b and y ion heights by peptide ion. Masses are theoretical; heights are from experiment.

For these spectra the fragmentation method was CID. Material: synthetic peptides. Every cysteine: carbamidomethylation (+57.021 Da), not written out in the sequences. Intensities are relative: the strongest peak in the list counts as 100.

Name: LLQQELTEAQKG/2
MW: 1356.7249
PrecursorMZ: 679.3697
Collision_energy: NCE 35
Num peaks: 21
204.134 13 y2
227.175 8 b2
332.193 9 y3
355.234 16 b3
403.230 43 y4
483.293 15 b4
532.273 55 y5
566.286 100 y10++
612.335 37 b5
622.828 21 y11++
633.320 90 y6
641.854 21 b11++
725.419 46 b6
746.404 56 y7
826.467 29 b7
875.447 48 y8
955.509 31 b8
1003.505 63 y9
1026.547 31 b9
1131.564 29 y10
1154.605 71 b10

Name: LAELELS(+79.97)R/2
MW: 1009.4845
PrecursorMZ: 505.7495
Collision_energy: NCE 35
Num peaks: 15
175.119 10 y1
185.128 91 b2
314.171 78 b3
342.117 37 y2
413.689 34 y6++
427.255 72 b4
449.208 16 y7++
455.201 43 y3
556.298 43 b5
584.244 41 y4
669.382 21 b6
697.328 100 y5
826.371 81 y6
836.380 2 b7
897.408 15 y7

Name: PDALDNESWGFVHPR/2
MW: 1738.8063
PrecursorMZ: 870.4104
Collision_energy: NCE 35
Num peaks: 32
272.172 41 y2
284.124 15 b3
397.208 8 b4
409.231 59 y3
493.254 1 y8++
508.299 23 y4
512.235 39 b5
557.775 4 y9++
614.797 14 y10++
626.278 10 b6
655.367 21 y5
672.310 7 y11++
712.389 79 y6
728.852 17 y12++
755.321 38 b7
764.371 100 y13++
783.355 7 b14++
821.884 23 y14++
842.353 41 b8
898.468 48 y7
985.500 80 y8
1028.432 14 b9
1085.453 6 b10
1114.543 25 y9
1228.586 89 y10
1232.522 7 b11
1331.590 25 b12
1343.613 38 y11
1456.697 10 y12
1468.649 99 b13
1527.734 4 y13
1565.702 8 b14

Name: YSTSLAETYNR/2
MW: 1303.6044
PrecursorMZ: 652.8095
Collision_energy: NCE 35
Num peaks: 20
251.103 4 b2
289.162 5 y2
433.722 1 y7++
439.182 2 b4
452.225 15 y3
527.762 14 y9++
552.266 15 b5
553.273 37 y4
571.278 3 y10++
623.304 9 b6
682.315 46 y5
752.346 6 b7
753.353 100 y6
853.394 3 b8
866.437 18 y7
953.469 17 y8
1016.457 2 b9
1054.516 16 y9
1130.500 2 b10
1141.548 2 y10

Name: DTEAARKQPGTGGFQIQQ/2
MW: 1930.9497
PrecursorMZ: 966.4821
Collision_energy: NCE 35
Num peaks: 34
388.219 1 y3
417.162 1 b4
488.199 1 b5
499.257 2 b9++
516.278 1 y4
644.300 10 b6
663.346 1 y5
708.847 1 b14++
720.367 4 y6
722.886 3 y13++
758.405 11 y14++
772.395 36 b7
777.389 3 y7
793.924 11 y15++
829.418 22 b16++
858.445 4 y16++
878.437 3 y8
893.448 38 b17++
900.453 100 b8
908.969 42 y17++
935.458 7 y9
997.506 4 b9
1032.511 99 y10
1054.528 6 b10
1155.575 7 b11
1160.569 5 y11
1212.597 6 b12
1269.618 5 b13
1288.664 5 y12
1416.687 8 b14
1444.766 3 y13
1515.803 1 y14
1544.745 6 b15
1657.829 10 b16